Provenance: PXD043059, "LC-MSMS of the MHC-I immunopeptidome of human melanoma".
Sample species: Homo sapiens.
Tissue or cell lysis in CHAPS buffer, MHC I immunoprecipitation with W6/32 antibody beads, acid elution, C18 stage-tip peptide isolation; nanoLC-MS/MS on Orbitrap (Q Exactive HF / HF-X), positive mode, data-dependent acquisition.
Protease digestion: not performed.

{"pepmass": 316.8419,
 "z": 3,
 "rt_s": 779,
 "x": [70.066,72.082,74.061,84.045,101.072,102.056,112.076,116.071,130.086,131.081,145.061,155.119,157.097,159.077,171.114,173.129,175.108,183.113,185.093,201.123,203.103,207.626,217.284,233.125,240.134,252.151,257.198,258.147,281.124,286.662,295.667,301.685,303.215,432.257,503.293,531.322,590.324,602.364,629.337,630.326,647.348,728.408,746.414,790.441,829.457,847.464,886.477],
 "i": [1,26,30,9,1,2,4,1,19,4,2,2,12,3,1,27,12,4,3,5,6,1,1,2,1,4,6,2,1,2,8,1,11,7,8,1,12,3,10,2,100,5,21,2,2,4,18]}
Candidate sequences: {"TTVGSAEKR": "high, 99%"}
Calculated monoisotopic mass: 947.5036 Da | Share of listed intensity explained: 84% | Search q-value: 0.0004 | Species: Homo sapiens | Neutral mass: 947.504 Da | Order not shown by the fragments: K8-R9
Annotation:
- 72.082: imm V
- 74.061: a_1
- 84.045: imm E-H2O
- 102.056: imm E
- 131.081: int SA-CO
- 145.061: int GS
- 157.097: int VG
- 159.077: int SA
- 173.129: int TV-CO
- 175.108: a_2
- 183.113: int TV-H2O
- 185.093: b_2-H2O
- 201.123: int TV
- 203.103: b_2
- 207.626: y_3-H2O++
- 240.134: int EK-H2O
- 252.151: y_4++
- 258.147: int EK
- 286.662: y_5-H2O++
- 295.667: y_5++
- 303.215: y_2
- 432.257: y_3
- 503.293: y_4
- 590.324: y_5
- 629.337: y_6-H2O
- 630.326: y_6-NH3
- 647.348: y_6
- 728.408: y_7-H2O
- 746.414: y_7
- 829.457: y_8-H2O
- 847.464: y_8